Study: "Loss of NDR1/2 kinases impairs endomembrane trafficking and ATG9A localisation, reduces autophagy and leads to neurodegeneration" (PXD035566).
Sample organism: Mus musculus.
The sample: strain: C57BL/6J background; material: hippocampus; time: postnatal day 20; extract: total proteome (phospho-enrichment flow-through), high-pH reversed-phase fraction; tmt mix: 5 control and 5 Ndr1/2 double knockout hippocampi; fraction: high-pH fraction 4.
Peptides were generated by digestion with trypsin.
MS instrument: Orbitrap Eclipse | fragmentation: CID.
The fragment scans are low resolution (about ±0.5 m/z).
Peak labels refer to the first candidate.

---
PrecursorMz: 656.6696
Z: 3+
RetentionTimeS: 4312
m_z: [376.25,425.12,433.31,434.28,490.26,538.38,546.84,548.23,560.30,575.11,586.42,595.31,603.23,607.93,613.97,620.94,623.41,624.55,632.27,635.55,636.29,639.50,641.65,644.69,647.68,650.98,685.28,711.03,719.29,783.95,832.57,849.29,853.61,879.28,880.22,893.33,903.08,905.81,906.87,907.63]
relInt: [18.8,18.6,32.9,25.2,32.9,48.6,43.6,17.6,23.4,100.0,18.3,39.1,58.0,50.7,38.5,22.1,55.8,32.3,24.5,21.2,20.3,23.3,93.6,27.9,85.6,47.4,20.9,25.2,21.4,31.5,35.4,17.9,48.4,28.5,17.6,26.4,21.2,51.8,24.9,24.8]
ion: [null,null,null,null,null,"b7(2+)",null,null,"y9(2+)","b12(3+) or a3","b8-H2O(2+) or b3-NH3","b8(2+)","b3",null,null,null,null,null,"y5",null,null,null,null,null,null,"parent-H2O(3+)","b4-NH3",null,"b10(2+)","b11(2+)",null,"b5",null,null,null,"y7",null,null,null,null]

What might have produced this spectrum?
  [TMT6plex]-C[Carbamidomethyl]RGVFPENFTERVQ (0.99)

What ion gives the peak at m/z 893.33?
At m/z 893.33 the ion is y7, which denotes the last 7 residues (NFTERVQ), charge 1+.

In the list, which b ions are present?
b3, b5, b7, b8, b10 and b11.

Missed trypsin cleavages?
The peptide has 2, after R2 and R12.

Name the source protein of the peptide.
Myc box-dependent-interacting protein 1 (Bin1, O08539), residues 575 to 588.